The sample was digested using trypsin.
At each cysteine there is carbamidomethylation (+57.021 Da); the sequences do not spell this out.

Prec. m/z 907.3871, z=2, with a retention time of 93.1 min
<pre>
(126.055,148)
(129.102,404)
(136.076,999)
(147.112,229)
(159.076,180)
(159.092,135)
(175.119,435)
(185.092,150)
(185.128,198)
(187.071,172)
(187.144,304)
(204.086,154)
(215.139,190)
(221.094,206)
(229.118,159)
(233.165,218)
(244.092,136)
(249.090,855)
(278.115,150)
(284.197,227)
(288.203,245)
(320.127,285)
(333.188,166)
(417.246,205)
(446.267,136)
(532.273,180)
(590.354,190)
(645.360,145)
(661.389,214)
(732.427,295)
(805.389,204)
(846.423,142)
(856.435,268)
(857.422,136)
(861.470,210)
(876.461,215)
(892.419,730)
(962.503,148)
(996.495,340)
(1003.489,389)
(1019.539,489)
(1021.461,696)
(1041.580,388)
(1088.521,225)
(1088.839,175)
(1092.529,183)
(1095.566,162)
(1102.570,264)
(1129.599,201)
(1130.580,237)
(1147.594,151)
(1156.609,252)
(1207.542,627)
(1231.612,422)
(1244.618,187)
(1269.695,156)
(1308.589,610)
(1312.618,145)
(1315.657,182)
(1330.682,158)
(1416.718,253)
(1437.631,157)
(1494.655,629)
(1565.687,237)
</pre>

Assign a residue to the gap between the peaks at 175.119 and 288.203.
Measured gap 113.084 versus residue mass 113.084: a match to leucine or isoleucine (L/I).

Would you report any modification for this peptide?
Yes. Present: oxidation on M1.

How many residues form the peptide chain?
15 residues long.

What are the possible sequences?
M(ox)TAGETWESCLDEIR, high

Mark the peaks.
{"159.092": "Imm-W", "175.119": "y1", "185.092": "b2-CH4SO", "221.094": "a2", "249.090": "b2", "288.203": "y2", "320.127": "b3", "417.246": "y3", "532.273": "y4", "645.360": "y5", "805.389": "y6", "892.419": "y7", "1021.461": "y8", "1207.542": "y9", "1308.589": "y10", "1437.631": "y11", "1494.655": "y12", "1565.687": "y13"}

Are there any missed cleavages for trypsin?
The peptide contains none.

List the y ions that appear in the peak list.
y1, y2, y3, y4, y5, y6, y7, y8, y9, y10, y11, y12 and y13.

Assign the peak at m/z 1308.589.
What appears at m/z 1308.589 is y10, namely the last 10 residues (TWESCLDEIR), charge 1+.